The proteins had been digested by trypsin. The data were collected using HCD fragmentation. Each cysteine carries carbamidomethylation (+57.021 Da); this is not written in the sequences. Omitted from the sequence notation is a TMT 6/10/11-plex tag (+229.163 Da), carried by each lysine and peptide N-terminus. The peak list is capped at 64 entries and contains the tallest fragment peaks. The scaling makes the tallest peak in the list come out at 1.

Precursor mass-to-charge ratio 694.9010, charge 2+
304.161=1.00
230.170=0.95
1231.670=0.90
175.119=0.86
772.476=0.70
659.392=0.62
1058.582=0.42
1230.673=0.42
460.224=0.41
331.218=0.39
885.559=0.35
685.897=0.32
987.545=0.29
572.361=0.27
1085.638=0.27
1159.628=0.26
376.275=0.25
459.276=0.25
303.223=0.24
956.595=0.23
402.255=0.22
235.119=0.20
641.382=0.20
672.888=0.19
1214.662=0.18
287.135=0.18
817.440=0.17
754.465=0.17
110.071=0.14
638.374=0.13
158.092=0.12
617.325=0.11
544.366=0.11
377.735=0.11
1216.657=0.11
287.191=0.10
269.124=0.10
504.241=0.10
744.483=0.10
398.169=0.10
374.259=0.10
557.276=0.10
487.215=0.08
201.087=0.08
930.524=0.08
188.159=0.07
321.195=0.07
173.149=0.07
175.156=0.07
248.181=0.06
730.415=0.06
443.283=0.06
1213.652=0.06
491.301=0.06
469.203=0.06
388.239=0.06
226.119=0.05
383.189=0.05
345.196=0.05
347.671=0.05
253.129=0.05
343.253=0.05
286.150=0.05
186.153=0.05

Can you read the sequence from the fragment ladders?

In neutral form, the 2+ precursor at m/z 694.9010 has a mass of 1387.787 Da.

Reading the y ions from the C-terminus, with water plus a proton (19.018) as the start:
y1 175.119: +156.101 = R
y2 304.161: +129.042 = E
y4 504.241: +200.080 = tentatively A + E, order unknown
y5 617.325: +113.084 = L/I
y6 730.415: +113.090 = L/I
y7 817.440: +87.025 = S
y8 930.524: +113.084 = L/I
y9 987.545: +57.021 = G
y10 1058.582: +71.037 = A
From the end of the y ladder to the whole peptide (MH+): 330.21 = T with the terminal +229.16

Reading the b ions from the N-terminus, with a proton (1.007) as the start:
b1 331.218: +330.211 = T with the terminal +229.16
b2 402.255: +71.037 = A
b3 459.276: +57.021 = G
b4 572.361: +113.085 = L/I
b5 659.392: +87.031 = S
b6 772.476: +113.084 = L/I
b7 885.559: +113.083 = L/I
b8 956.595: +71.036 = A
b9 1085.638: +129.043 = E
End of the b ladder to MH+ - H2O: 285.15 = tentatively E + R, or V + W, order unknown

matched_peptide = TAGLSLLAEER; calculated_mass = 1387.787 Da. The masses do not tell L from I, so that choice is not read from the ladders.

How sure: very high, 99%
Interpreted peaks: 175.12: y1 | 304.16: y2 | 504.24: y4 | 617.33: y5 | 730.42: y6 | 817.44: y7 | 930.52: y8 | 987.55: y9 | 1058.58: y10 | 331.22: b1 | 402.26: b2 | 459.28: b3 | 572.36: b4 | 659.39: b5 | 772.48: b6 | 885.56: b7 | 956.60: b8 | 1085.64: b9 | 158.09: y1-NH3 | 286.15: y2-H2O | 287.14: y2-NH3 | 487.22: y4-NH3 | 641.38: b5-H2O | 754.47: b6-H2O | 303.22: a1 | 374.26: a2 | 544.37: a4 | 744.48: a6 | 685.90: prec-H2O^2+ | 201.09: internal AE | 230.17: whole tag